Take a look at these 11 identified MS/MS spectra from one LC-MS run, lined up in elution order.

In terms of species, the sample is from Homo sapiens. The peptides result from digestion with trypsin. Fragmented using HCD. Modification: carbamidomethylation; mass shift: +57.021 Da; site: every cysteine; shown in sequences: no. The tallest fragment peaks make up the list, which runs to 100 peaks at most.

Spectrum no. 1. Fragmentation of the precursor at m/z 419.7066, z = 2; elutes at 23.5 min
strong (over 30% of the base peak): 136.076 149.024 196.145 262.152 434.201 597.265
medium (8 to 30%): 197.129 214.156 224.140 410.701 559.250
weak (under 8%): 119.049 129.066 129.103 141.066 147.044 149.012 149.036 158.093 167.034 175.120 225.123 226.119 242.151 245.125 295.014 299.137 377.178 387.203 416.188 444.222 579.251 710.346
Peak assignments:
Imm-Y: 136.076
y1-17: 158.093
y1: 175.120
a2: 214.156
b2-18: 224.140
b2-17: 225.123
b2: 242.151
y2-17: 245.125
y2: 262.152
y5^2: 299.137
y3: 377.178
b3-18: 387.203
parent-18^2: 410.701
y4-18: 416.188
y4: 434.201
b4-18: 444.222
b5-18: 559.250
y5-18: 579.251
y5: 597.265
y6: 710.346
Sequence: QLYGDSR, 0.99
From protein: Cerebral cavernous malformations 2 protein (CCM2, Q9BSQ5) | Residues: 340-346 | Precursor neutral mass: 837.399 Da

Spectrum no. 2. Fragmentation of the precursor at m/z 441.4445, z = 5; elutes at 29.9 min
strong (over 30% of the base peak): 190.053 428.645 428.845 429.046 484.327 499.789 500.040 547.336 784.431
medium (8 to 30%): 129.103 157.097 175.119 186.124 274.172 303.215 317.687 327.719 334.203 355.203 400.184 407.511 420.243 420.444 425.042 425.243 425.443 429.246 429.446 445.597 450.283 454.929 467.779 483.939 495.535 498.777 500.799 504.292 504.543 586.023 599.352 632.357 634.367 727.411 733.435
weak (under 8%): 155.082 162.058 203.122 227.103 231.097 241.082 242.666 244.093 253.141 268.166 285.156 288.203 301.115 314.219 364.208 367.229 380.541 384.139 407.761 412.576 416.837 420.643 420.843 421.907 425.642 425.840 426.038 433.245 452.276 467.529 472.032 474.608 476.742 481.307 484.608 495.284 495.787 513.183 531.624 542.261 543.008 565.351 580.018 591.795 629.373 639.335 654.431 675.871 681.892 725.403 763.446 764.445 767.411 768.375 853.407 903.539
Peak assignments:
a1: 162.058
y1: 175.119
b1: 190.053
int(PGI): 268.166
y4^2: 274.172
y2: 303.215
int(GKK): 314.219
y5^2: 317.687
y9^3: 334.203
b3-64: 384.139
parent-64^5: 428.645
parent-64^5 iso1: 428.845
parent-64^5 iso2: 429.046
parent-64^5 iso3: 429.246
y3: 450.283
y8^2: 452.276
y13^3: 481.307
y9^2: 500.799
b4-64: 513.183
y15^3: 543.008
y4: 547.336
y16^3: 586.023
y5: 634.367
y6: 733.435
y8: 903.539
Sequence: (ac)-M(ox)EEEGKKGKKPGIVSPFKR, 0.99
From protein: Cerebral cavernous malformations 2 protein (CCM2, Q9BSQ5) | Residues: 1-19 | Precursor neutral mass: 2202.186 Da

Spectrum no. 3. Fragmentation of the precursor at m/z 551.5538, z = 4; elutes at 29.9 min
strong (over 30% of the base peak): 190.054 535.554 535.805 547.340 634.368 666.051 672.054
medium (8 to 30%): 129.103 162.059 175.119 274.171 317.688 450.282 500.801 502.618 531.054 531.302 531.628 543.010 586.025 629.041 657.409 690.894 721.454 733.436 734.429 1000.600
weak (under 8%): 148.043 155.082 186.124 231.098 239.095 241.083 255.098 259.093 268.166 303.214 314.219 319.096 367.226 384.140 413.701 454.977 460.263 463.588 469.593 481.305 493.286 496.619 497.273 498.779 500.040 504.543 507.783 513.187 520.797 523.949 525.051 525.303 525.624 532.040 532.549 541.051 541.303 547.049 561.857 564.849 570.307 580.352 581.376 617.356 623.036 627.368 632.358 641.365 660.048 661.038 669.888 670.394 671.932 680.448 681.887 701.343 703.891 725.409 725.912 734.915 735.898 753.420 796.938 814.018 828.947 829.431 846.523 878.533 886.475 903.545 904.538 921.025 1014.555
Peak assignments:
int(PG): 155.082
a1: 162.059
y1: 175.119
int(GK): 186.124
b1: 190.054
int(EE-28): 231.098
int(EE-18): 241.083
b2-64: 255.098
int(EE): 259.093
int(PGI): 268.166
y4^2: 274.171
y2: 303.214
int(GKK): 314.219
y5^2: 317.688
b2: 319.096
y6^2: 367.226
b3-64: 384.140
y3: 450.282
y13^3: 481.305
y9^2: 500.801
b4-64: 513.187
b14^3: 523.949
parent-64^4: 535.554
parent-64^4 iso1: 535.805
y15^3: 543.010
parent-18^4: 547.049
y4: 547.340
y10^2: 564.849
y16^3: 586.025
y17^3: 629.041
y5: 634.368
y12^2: 657.409
y18^3: 672.054
y13^2: 721.454
y6: 733.436
y15^2: 814.018
y7: 846.523
y16^2: 878.533
y8: 903.545
y9: 1000.600
Sequence: (ac)-M(ox)EEEGKKGKKPGIVSPFKR, 0.99
From protein: Cerebral cavernous malformations 2 protein (CCM2, Q9BSQ5) | Residues: 1-19 | Precursor neutral mass: 2202.186 Da

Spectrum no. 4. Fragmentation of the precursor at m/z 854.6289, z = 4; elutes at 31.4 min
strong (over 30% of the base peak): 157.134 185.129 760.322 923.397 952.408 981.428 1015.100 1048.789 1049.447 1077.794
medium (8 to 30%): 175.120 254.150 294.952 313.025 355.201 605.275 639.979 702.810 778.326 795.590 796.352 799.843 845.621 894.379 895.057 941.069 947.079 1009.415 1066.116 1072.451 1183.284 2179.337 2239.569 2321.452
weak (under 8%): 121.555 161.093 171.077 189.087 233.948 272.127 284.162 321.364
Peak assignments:
a2: 157.134
int(ST-28): 161.093
int(ST-18): 171.077
y1: 175.120
b2: 185.129
int(ST): 189.087
b3-18: 254.150
b4-18: 355.201
y4: 605.275
y12^2: 702.810
y13^2: 760.322
y25^3: 894.379
y26^3: 923.397
y27^3: 952.408
y28^3: 981.428
y29^3: 1015.100
y30^3: 1048.789
y31^3: 1077.794
Sequence: ALSTTSSSTTNGNRATGSSDDRSAPSEGDEWDR, 0.90
From protein: Cerebral cavernous malformations 2 protein (CCM2, Q9BSQ5) | Residues: 391-423 | Precursor neutral mass: 3414.486 Da

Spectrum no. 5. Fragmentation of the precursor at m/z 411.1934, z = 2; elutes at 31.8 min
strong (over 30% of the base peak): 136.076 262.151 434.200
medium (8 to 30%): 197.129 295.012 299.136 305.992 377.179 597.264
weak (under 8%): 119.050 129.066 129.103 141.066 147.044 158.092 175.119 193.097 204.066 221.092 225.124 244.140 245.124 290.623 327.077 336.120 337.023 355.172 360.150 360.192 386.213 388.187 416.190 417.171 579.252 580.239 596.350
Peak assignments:
Imm-Y: 136.076
y1-17: 158.092
y1: 175.119
int(YG-28): 193.097
a2: 197.129
int(YG): 221.092
b2: 225.124
y2-18: 244.140
y2-17: 245.124
y2: 262.151
y5-17^2: 290.623
y5^2: 299.136
int(YGD): 336.120
y3-17: 360.150
a3: 360.192
y3: 377.179
b3: 388.187
y4-18: 416.190
y4-17: 417.171
y4: 434.200
y5-18: 579.252
y5-17: 580.239
y5: 597.264
Sequence: (pyro)-QLYGDSR, 0.99
From protein: Cerebral cavernous malformations 2 protein (CCM2, Q9BSQ5) | Residues: 340-346 | Precursor neutral mass: 820.372 Da

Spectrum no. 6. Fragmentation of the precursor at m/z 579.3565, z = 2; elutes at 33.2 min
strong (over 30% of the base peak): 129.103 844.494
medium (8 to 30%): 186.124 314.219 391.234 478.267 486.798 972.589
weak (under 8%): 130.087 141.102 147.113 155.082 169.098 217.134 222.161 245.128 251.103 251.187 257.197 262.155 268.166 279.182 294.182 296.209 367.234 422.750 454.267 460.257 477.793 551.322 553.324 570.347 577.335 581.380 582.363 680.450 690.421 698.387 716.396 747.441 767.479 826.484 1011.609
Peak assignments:
y1-18: 129.103
y1-17: 130.087
y1: 147.113
int(PG): 155.082
b2-17: 169.098
b2: 186.124
int(PF-28): 217.134
int(PF): 245.128
int(KK): 257.197
int(PGI): 268.166
y2: 294.182
b3-18: 296.209
b3: 314.219
int(PGIV): 367.234
y3: 391.234
y8^2: 422.750
int(PGIVS): 454.267
y4-18: 460.257
y9-18^2: 477.793
y4: 478.267
y9^2: 486.798
int(PGIVSP): 551.322
parent-18^2: 570.347
y5: 577.335
b6: 581.380
b7: 680.450
y6: 690.421
y7: 747.441
b8: 767.479
y8-18: 826.484
y8: 844.494
y9: 972.589
b10: 1011.609
Sequence: GKKPGIVSPFK, 0.99
From protein: Cerebral cavernous malformations 2 protein (CCM2, Q9BSQ5) | Residues: 8-18 | Precursor neutral mass: 1156.698 Da

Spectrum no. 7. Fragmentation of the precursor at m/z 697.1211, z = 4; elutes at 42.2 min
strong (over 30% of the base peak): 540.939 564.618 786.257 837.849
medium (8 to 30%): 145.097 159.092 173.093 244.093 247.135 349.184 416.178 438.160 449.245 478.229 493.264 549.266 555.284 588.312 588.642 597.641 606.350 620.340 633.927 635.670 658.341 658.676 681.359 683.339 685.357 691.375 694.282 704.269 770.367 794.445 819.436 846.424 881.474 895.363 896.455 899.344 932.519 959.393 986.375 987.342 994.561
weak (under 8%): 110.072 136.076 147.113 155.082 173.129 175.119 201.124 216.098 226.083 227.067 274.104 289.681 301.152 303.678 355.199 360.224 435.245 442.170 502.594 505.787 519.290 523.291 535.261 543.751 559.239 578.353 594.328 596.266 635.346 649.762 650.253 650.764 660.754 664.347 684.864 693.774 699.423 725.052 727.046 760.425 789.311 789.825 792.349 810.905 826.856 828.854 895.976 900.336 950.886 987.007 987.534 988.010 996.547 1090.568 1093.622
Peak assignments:
Imm-H: 110.072
Imm-Y: 136.076
y1: 147.113
b4^2: 247.135
b5^2: 303.678
y3: 360.224
b8^2: 449.245
b4: 493.264
b13^3: 502.594
b9^2: 505.787
y4: 523.291
b14^3: 540.939
b15^3: 564.618
a5: 578.353
y5: 594.328
b16^3: 597.641
b5: 606.350
b11^2: 620.340
b18^3: 664.347
y6: 681.359
b12^2: 684.864
y20^3: 727.046
b7: 760.425
y7: 794.445
b14^2: 810.905
b15^2: 846.424
y8: 881.474
b18-18^2: 987.007
y9: 994.561
y10: 1093.622
Sequence: RAHQLPGHLTQEHDAVLSLSAYNVK with an M+1 precursor, 0.90
From protein: Cerebral cavernous malformations 2 protein (CCM2, Q9BSQ5) | Residues: 97-121 | Precursor neutral mass: 2784.455 Da (M+1 peak)

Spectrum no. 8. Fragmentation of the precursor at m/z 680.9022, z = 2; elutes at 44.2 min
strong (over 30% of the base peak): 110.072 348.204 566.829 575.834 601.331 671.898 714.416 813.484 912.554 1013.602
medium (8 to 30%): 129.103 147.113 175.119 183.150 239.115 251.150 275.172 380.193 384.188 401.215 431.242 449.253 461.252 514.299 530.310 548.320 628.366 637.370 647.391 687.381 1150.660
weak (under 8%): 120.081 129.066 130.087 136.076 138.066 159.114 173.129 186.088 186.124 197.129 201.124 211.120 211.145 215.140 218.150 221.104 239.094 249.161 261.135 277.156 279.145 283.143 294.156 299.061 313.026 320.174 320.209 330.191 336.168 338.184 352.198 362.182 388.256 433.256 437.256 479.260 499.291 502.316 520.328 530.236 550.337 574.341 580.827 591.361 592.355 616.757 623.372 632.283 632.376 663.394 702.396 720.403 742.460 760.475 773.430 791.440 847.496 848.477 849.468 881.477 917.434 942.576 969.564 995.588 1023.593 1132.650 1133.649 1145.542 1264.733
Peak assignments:
Imm-H: 110.072
int(TV-28): 173.129
y1: 175.119
a2: 183.150
int(TV): 201.124
int(HT-28): 211.120
b2: 211.145
int(HT-18): 221.104
int(HT): 239.115
int(LH): 251.150
int(HTV-18): 320.174
a3: 320.209
b3-18: 330.191
int(HTV): 338.184
b3: 348.204
int(LHT): 352.198
y3-17: 384.188
y3: 401.215
b4-18: 431.242
b4: 449.253
y4: 514.299
a5: 520.328
b5-18: 530.310
b5: 548.320
y10-18^2: 566.829
y10^2: 575.834
y5: 601.331
y11-18^2: 623.372
y11^2: 632.376
b6: 647.391
parent-18^2: 671.898
y6: 714.416
b7-18: 742.460
b7: 760.475
y7: 813.484
y8: 912.554
b9-18: 942.576
y9-18: 995.588
y9: 1013.602
y10-18: 1132.650
y10: 1150.660
Sequence: PLHTVVLSLPER, 0.99
From protein: Cerebral cavernous malformations 2 protein (CCM2, Q9BSQ5) | Residues: 41-52 | Precursor neutral mass: 1359.790 Da

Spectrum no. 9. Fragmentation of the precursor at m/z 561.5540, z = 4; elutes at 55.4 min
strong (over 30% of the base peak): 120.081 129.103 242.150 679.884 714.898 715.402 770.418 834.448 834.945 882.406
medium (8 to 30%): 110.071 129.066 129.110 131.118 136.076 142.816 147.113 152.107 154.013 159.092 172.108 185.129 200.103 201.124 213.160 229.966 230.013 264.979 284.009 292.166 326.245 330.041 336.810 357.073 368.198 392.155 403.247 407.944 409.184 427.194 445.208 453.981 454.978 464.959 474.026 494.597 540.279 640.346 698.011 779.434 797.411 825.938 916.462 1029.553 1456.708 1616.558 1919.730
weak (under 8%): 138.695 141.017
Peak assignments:
Imm-F: 120.081
y1-18: 129.103
Imm-Y: 136.076
y1: 147.113
a2: 172.108
b2: 200.103
b5-18: 427.194
b5: 445.208
b6-18: 540.279
y5: 640.346
y12^2: 714.898
y12^2 iso1: 715.402
y13-17^2: 770.418
y14-17^2: 834.448
y14-17^2 iso1: 834.945
y7: 916.462
y8: 1029.553
Sequence: QAASSLQQASLKLFEMAYKK with an M+1 precursor, 0.90
From protein: Stress-70 protein, mitochondrial (HSPA9, P38646) | Residues: 635-654 | Precursor neutral mass: 2242.187 Da (M+1 peak)

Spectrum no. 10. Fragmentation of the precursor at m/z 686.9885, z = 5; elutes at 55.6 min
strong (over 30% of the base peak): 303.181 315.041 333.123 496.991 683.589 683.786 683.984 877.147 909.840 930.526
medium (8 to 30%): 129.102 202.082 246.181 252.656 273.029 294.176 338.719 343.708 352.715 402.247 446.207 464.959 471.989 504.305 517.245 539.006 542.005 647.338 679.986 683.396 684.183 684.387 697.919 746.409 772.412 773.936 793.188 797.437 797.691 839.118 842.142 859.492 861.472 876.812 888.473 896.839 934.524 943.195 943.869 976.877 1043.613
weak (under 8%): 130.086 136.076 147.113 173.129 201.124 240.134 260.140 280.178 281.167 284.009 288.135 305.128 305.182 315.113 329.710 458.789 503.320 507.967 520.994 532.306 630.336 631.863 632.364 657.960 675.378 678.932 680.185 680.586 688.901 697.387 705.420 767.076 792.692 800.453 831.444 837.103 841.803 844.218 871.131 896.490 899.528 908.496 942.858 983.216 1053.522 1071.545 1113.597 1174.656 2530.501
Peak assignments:
y1-18: 129.102
y1-17: 130.086
Imm-Y: 136.076
y1: 147.113
y2: 246.181
b4^2: 252.656
b5-18^2: 294.176
b5^2: 303.181
b6-18^2: 343.708
b6^2: 352.715
b7^2: 402.247
b8^2: 458.789
y4: 503.320
b4: 504.305
y5: 632.364
parent-17^5: 683.589
parent-17^5 iso1: 683.786
parent-17^5 iso2: 683.984
parent-17^5 iso3: 684.183
y19^3: 772.412
y21^3: 839.118
b22^3: 841.803
y22^3: 876.812
y22^3 iso1: 877.147
y7: 908.496
y23^3: 909.840
y24^3: 942.858
b25^3: 976.877
Sequence: RPLHTVVLSLPERVEPDRLLSDYIEKEVK, 0.90
From protein: Cerebral cavernous malformations 2 protein (CCM2, Q9BSQ5) | Residues: 40-68 | Precursor neutral mass: 3429.906 Da

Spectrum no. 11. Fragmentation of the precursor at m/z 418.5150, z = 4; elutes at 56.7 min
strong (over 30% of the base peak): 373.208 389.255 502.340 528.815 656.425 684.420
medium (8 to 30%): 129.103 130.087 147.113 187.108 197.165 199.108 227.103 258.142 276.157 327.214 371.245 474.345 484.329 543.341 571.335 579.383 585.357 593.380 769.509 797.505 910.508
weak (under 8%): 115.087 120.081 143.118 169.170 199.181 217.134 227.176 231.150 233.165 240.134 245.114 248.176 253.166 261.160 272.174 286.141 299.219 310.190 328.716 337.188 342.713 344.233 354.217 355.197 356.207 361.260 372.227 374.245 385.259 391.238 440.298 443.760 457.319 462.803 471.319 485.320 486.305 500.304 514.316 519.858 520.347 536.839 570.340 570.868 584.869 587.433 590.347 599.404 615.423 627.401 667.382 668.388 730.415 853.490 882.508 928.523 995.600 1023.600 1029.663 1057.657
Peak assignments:
Imm-F: 120.081
y1-18: 129.103
y1-17: 130.087
y1: 147.113
y3^2: 187.108
int(PE-28): 199.108
int(LL-28): 199.181
int(PE): 227.103
int(LL): 227.176
int(FL-28): 233.165
a2: 248.176
y2-18: 258.142
int(FL): 261.160
y2: 276.157
int(GLR): 327.214
y3-18: 355.197
a3: 361.260
b3-18: 371.245
b3-17: 372.227
y3: 373.208
int(FLL): 374.245
b3: 389.255
int(LGLR): 440.298
y7^2: 443.760
b8-17^2: 462.803
b8^2: 471.319
a4: 474.345
b4-18: 484.329
y8^2: 500.304
b4: 502.340
int(LRPF): 514.316
y9^2: 528.815
b10-17^2: 584.869
y10^2: 585.357
a5: 587.433
b10^2: 593.380
b5: 615.423
y6: 730.415
Sequence: KFLLLGLRPFIPEK, 0.99
From protein: Cerebral cavernous malformations 2 protein (CCM2, Q9BSQ5) | Residues: 347-360 | Precursor neutral mass: 1670.031 Da